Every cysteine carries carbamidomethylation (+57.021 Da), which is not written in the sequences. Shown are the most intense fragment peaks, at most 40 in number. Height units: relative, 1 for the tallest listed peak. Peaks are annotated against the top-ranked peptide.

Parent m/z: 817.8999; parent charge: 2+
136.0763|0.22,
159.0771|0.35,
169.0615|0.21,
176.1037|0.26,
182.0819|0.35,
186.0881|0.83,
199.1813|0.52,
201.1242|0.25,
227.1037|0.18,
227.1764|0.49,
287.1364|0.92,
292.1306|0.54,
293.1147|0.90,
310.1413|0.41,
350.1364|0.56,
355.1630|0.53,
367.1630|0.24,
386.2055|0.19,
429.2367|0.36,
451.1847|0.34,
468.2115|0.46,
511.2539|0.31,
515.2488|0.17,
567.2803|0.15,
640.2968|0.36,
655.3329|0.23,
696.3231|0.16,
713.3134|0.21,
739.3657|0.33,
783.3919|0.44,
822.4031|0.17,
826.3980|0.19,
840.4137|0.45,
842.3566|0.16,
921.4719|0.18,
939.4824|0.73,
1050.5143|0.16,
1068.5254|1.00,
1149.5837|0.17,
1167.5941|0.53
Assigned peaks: 182.0819 (y1 +Y), 310.1413 (y2 +Q), 367.1630 (y3 +G), 468.2115 (y4 +T), 567.2803 (y5 +V), 696.3231 (y6 +E), 227.1764 (b2 +LL), 429.2367 (b4 +SD), 655.3329 (b6 +PE), 783.3919 (b7 +Q), 840.4137 (b8 +G), 939.4824 (b9 +V), 1068.5254 (b10 +E), 1167.5941 (b11 +V), 292.1306 (y2-H2O), 293.1147 (y2-NH3), 350.1364 (y3-NH3), 451.1847 (y4-NH3), 822.4031 (b8-H2O), 921.4719 (b9-H2O), 1050.5143 (b10-H2O), 1149.5837 (b11-H2O), 199.1813 (a2), 159.0771 (TG internal), 186.0881 (QG internal), 201.1242 (LS internal), 227.1037 (PE internal), 287.1364 (TGQ internal), 355.1630 (PEQ internal), 386.2055 (VTGQ internal), 511.2539 (PEQGV internal), 640.2968 (PEQGVE internal), 136.0763 (imm Y)
Candidate peptides:
1. LLSDPEQGVEVTGQY | 99%
Chemical formula: C71H111N17O27 | Share of listed intensity explained: 90% | Species: Homo sapiens | Observed mass: 1633.785 Da | Peptide ends: one end was not made by the enzyme

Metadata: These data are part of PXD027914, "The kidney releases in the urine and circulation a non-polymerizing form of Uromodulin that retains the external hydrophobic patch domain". The sample derives from Homo sapiens. Protease used: chymotrypsin. The technique used to fragment the peptides was HCD.